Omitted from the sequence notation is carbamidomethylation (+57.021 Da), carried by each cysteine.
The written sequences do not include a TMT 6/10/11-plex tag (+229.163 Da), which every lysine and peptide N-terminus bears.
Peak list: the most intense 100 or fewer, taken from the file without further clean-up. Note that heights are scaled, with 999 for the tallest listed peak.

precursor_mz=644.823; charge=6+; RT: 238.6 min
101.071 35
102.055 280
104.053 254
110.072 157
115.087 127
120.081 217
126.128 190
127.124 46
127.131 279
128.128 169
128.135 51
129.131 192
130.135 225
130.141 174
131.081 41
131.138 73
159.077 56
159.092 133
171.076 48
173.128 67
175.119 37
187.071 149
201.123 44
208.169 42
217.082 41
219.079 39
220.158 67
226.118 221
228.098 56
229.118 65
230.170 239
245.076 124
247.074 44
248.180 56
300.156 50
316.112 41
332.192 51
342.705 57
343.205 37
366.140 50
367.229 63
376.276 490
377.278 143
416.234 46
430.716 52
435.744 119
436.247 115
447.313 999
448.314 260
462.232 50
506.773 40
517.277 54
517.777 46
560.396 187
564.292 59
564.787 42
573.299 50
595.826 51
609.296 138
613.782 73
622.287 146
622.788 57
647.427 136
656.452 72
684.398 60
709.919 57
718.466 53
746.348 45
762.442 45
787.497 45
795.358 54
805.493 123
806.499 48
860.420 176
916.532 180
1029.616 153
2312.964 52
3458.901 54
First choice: HLS[Phospho]NVSSTGSIDMVDS[Phospho]PQLATLADEVSASLAK via the M+2 peak (prob. 40%) / HLS[Phospho]NVSS[Phospho]TGSIDMVDSPQLATLADEVSASLAK via the M+2 peak (prob. 15%) / HLS[Phospho]NVSSTGS[Phospho]IDMVDSPQLATLADEVSASLAK via the M+2 peak (prob. 10%) / HLS[Phospho]NVS[Phospho]STGSIDMVDSPQLATLADEVSASLAK via the M+2 peak (prob. 10%) / another sequence or form (prob. 25%)
Same sequence; the site is what is uncertain.
Ion assignments (best match): y2 (447.313), y1 (376.276), imm. E (102.055), tag reporter (127.131), y2 M+1 (448.314), imm. M (104.053), intact tag (230.170), tag reporter (130.135), internal PQ (226.118), tag reporter (129.131), tag reporter (126.128), y3 (560.396), b5 (860.420), tag reporter (130.141), tag reporter (128.128), imm. H (110.072), internal AD (187.071), y1 M+1 (377.278), y4 (647.427), internal DE (245.076), y6 (805.493), tag reporter (131.138), internal SI-28 (173.128), internal ID (229.118), b1 (367.229), internal TG (159.077), y5 (718.466), b5^2 (430.716), tag reporter (128.135), b4-98^2 (332.192), internal LAD (300.156), y6 M+1 (806.499), tag reporter (127.124), b5-98 (762.442), internal SI (201.123), internal DM (247.074), internal ADE (316.112), internal DE-28 (217.082), internal TG-28 (131.081), internal DM-28 (219.079), imm. Q (101.071)

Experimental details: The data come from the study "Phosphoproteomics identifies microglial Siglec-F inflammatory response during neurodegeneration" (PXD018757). The sample is from Mus musculus. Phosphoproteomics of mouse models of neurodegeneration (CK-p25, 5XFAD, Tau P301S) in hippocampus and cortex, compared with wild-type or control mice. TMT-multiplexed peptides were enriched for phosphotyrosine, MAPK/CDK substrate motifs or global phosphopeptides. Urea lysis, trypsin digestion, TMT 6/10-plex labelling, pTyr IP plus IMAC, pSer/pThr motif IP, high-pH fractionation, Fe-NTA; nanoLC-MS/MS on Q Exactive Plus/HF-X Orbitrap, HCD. The protein sample was treated with trypsin for digestion. Note that fragmentation was by HCD.